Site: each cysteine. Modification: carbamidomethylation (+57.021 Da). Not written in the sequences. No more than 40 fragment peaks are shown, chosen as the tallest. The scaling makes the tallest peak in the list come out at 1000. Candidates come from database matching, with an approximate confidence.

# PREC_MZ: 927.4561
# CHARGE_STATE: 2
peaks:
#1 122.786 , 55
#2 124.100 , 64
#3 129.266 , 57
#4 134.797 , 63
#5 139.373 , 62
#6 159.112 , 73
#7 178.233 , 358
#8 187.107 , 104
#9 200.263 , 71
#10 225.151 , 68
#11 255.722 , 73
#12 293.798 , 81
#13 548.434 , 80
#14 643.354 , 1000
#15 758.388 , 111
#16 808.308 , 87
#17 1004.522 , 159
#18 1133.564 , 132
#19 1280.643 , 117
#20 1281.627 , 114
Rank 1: SVASTQFEFVDPQSGVR - 0.90
Modified residues: none; Elemental formula: C81H124N22O28; Monoisotopic mass: 1852.8955 Da; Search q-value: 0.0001; Neutral mass: 1852.898 Da
Fragment matches: y6+ (643.354), y9+ (1004.522), y10+ (1133.564), y11+ (1280.643), y7+ (758.388), b2+ (187.107), a2+ (159.112)

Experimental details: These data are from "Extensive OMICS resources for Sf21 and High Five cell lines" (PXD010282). The study covers Spodoptera frugiperda and Trichoplusia ni. The sample: strain: High Five; material: cells; extract: tryptic peptides, high pH reversed-phase prefractionated; method: MaxQuant Andromeda peak list, HCD FTMS. Proteolytic enzyme: trypsin. The peak lists were processed by MaxQuant, which moves fragments of known charge to their 1+ m/z.